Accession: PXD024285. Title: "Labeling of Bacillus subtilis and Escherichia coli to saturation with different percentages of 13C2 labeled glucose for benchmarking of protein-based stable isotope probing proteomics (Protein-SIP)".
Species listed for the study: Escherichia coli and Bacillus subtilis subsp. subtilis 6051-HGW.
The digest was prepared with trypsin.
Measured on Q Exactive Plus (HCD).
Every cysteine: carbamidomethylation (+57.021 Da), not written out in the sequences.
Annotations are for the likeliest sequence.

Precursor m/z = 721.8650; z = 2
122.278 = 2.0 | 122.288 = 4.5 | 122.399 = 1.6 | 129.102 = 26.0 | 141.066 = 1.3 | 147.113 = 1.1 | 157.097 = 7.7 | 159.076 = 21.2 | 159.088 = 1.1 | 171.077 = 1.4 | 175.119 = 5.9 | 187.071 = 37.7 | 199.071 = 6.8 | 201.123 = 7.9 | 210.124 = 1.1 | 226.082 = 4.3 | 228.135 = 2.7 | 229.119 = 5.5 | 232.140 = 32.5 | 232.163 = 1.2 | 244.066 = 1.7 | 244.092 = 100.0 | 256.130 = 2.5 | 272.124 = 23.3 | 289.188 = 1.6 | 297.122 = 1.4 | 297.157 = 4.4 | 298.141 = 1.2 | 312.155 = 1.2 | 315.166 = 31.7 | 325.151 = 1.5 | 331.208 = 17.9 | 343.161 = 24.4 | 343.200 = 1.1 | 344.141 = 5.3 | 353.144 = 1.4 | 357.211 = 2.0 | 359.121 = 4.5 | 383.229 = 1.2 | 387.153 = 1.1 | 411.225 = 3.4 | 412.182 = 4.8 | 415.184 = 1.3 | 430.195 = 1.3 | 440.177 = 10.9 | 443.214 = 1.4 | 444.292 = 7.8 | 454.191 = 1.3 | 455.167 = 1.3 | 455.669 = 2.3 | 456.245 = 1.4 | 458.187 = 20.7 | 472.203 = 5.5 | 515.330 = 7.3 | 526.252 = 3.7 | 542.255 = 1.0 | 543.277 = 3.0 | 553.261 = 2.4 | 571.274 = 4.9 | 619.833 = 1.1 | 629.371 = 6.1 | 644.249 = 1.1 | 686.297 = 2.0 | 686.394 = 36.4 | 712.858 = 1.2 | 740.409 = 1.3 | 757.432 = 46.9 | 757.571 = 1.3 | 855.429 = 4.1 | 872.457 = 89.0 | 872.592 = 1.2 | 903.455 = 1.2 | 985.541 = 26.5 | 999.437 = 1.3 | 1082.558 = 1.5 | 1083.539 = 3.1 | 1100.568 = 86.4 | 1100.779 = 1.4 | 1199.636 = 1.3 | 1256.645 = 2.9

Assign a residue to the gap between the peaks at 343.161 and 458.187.
The peaks are 115.026 apart, matching aspartate (D) with residue mass 115.027.

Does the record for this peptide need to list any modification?
Modifications to report: none.

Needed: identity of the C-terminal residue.
Arginine (R).

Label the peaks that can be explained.
129.10 int GV-CO
157.10 int GV
159.08 a2
175.12 y1
187.07 b2
201.12 int DI-CO
226.08 b3-H2O
228.14 int AGV
229.12 int DI
232.14 y2
244.09 b3
272.12 int GVD
315.17 a4
325.15 b4-H2O
331.21 y3
343.16 b4
415.18 int DIDA
430.20 a5
440.18 b5-H2O
443.21 int VDID
444.29 y4
458.19 b5
515.33 y5
543.28 a6
553.26 b6-H2O
571.27 b6
619.83 y13-H2O^2+
629.37 y6
686.30 b7
686.39 y7
712.86 precursor-H2O^2+
740.41 y8-NH3
757.43 y8
855.43 y9-NH3
872.46 y9
985.54 y10
999.44 b11
1082.56 y11-H2O
1083.54 y11-NH3
1100.57 y11
1199.64 y12

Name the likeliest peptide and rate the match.
DAGVDIDAGNALVGR (0.99)

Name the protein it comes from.
Phosphoribosylformylglycinamidine cyclo-ligase (purM, Q8XAC5, Escherichia coli), residues 11 to 25.

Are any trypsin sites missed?
Missed cleavages: none.